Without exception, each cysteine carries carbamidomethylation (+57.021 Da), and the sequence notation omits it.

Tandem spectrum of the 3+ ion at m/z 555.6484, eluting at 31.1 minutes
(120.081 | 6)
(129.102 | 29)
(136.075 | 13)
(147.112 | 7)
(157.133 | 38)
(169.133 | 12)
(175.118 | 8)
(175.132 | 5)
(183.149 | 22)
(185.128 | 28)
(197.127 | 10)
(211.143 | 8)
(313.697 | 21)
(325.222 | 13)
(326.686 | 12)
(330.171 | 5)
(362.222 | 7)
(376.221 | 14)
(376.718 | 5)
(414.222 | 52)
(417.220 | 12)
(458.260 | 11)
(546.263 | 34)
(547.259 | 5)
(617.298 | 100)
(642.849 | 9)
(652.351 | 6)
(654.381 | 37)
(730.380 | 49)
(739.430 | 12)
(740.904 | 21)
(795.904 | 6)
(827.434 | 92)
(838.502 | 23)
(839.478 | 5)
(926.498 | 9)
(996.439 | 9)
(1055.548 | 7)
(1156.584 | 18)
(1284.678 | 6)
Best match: LAPVKTEVPLAENQR
Match confidence: firm
Modified residues: none
Chemical formula: C73H125N21O23
Bond coverage: 11 of 14
Protein match: Synaptopodin-2 (SYNPO2, Q9UMS6)
Position in protein: 133-147
Order not shown by the fragments: L1-A2, P3-V4, N13-Q14
Annotated peaks: 175.118 is y1, 417.220 is y3, 546.263 is y4, 617.298 is y5, 730.380 is y6, 827.434 is y7, 414.222 is y7^2, 926.498 is y8, 1055.548 is y9, 1156.584 is y10, 1284.678 is y11, 642.849 is y11^2, 740.904 is y13^2, 185.128 is b2, 739.430 is b7, 838.502 is b8, 157.133 is a2, 169.133 is int(PV-CO), 183.149 is int(PL-CO), 197.127 is int(PV), 211.143 is int(PL), 325.222 is int(PVK), 458.260 is int(VKTE), 654.381 is int(PVKTEV)

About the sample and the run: The sample derives from Homo sapiens. Fragmentation = HCD.